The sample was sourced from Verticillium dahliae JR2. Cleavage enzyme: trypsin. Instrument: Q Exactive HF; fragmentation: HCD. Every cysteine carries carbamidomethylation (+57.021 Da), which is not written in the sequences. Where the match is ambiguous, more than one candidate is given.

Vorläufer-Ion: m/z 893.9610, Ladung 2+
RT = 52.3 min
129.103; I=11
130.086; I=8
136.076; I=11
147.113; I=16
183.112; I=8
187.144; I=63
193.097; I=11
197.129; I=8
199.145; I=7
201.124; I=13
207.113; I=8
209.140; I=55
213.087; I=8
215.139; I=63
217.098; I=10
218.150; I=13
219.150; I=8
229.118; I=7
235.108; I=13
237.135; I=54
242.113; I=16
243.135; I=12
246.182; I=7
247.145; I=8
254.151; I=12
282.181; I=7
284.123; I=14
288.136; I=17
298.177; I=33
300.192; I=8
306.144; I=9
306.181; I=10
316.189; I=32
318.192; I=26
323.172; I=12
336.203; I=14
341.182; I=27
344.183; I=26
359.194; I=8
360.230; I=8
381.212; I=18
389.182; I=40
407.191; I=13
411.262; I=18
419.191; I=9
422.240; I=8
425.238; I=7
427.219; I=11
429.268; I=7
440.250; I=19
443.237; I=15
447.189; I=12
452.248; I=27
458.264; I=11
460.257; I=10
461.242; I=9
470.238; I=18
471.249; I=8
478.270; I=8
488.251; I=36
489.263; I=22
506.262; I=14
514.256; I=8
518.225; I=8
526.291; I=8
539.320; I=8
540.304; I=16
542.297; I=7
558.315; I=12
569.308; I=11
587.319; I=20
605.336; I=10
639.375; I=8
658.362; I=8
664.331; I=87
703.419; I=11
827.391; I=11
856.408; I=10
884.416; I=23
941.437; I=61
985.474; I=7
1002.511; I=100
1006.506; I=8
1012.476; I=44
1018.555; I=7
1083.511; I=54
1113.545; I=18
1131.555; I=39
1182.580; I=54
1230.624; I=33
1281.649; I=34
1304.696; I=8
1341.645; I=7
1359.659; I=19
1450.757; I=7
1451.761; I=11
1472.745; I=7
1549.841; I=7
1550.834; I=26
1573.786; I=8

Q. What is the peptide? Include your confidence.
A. FSATVVVAAGGYPDAYAK
Estimated confidence: secure

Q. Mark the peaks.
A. 129.10: y(1)-H2O, 130.09: y(1)-NH3, 136.08: imm Y, 147.11: y(1), 201.12: y(2)-NH3, 207.11: a(2), 217.10: b(2)-H2O, 218.15: y(2), 235.11: b(2), 282.18: int(TVV-H2O), 284.12: int(PDA), 288.14: b(3)-H2O, 300.19: int(TVV), 306.14: b(3), 359.19: int(SATV), 381.21: y(3), 389.18: b(4)-H2O, 407.19: b(4), 447.19: int(YPDA), 452.25: y(4), 478.27: a(5), 488.25: b(5)-H2O, 506.26: b(5), 518.23: int(PDAYA), 587.32: b(6)-H2O, 664.33: y(6), 827.39: y(7), 884.42: y(8), 941.44: y(9), 1012.48: y(10), 1083.51: y(11), 1182.58: y(12), 1281.65: y(13)

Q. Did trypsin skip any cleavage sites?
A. Missed cleavages: none.

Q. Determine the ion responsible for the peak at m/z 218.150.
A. It is y(2) at m/z 218.150: the last 2 residues (AK), charge 1+.

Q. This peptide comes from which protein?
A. ATP-grasp domain-containing protein (BJF96_g4621, A0A2J8EQ78), residues 338 to 355.